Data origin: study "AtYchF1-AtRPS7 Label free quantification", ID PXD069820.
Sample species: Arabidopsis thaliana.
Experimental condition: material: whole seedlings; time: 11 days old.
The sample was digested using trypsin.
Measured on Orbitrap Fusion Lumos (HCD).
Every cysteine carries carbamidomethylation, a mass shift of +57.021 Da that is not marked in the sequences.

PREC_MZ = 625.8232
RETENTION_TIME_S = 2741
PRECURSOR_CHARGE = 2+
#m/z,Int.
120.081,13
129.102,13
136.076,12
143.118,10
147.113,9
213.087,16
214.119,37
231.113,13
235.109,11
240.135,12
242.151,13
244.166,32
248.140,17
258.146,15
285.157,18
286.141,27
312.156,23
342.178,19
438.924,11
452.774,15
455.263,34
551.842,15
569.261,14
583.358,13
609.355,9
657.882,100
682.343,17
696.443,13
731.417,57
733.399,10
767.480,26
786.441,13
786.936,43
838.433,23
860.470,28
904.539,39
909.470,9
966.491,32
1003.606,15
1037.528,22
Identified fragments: 129.10 [y1-H2O] | 136.08 [imm. Y] | 147.11 [y1] | 214.12 [b2] | 240.14 [LSG-H2O internal] | 258.15 [LSG internal] | 285.16 [b3] | 342.18 [b4] | 569.26 [y5] | 682.34 [y6] | 838.43 [y8] | 909.47 [y9] | 966.49 [y10] | 1037.53 [y11]
Top hit: [Carbamyl]-AVAGAGVLSGYDK (fairly high)
Mods: carbamylation on the N-terminus
Formula: C54H87N15O19
Cleavages seen: 7 of 12
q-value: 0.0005
Protein: ADP,ATP carrier protein 1, mitochondrial (AAC1, P31167)
Position in protein: 354-366
Protein's organism: Arabidopsis thaliana
Neutral mass: 1249.632 Da